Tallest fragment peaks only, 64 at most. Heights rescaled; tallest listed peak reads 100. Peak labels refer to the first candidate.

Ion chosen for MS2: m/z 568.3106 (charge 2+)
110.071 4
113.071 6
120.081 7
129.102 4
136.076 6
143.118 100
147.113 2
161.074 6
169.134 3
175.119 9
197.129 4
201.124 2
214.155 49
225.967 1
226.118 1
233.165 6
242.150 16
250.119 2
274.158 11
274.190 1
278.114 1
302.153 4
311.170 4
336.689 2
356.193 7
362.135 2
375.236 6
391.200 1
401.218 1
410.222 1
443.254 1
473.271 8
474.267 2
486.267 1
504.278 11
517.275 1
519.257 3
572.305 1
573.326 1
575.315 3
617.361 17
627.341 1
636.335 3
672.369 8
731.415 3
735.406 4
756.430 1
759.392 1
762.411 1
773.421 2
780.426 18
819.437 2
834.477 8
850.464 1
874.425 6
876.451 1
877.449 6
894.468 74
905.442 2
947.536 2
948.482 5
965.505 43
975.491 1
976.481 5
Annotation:
175.12 y1
274.19 y2
375.24 y3
504.28 y4
617.36 y5
780.43 y6
894.47 y7
965.51 y8
242.15 b2
356.19 b3
519.26 b4
486.27 y4-H2O
762.41 y6-H2O
876.45 y7-H2O
877.45 y7-NH3
948.48 y8-NH3
143.12 a1
214.16 a2
201.12 internal TV
250.12 internal NY-CO
278.11 internal NY
391.20 internal NYL
443.25 internal LETV
136.08 imm Y
Peptide candidates: {"[+57.0215]-LANYLETVR": 0.80}
Neutral mass: 1134.607 Da

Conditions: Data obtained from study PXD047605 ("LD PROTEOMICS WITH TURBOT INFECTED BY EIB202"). Origin (species): Scophthalmus maximus. Recorded for this sample: material: liver lipid droplets; time: 48 hours post-injection; treatment: PBS injection (control). Proteins were subjected to digestion with trypsin. MS/MS on Q Exactive HF, fragmentation by HCD.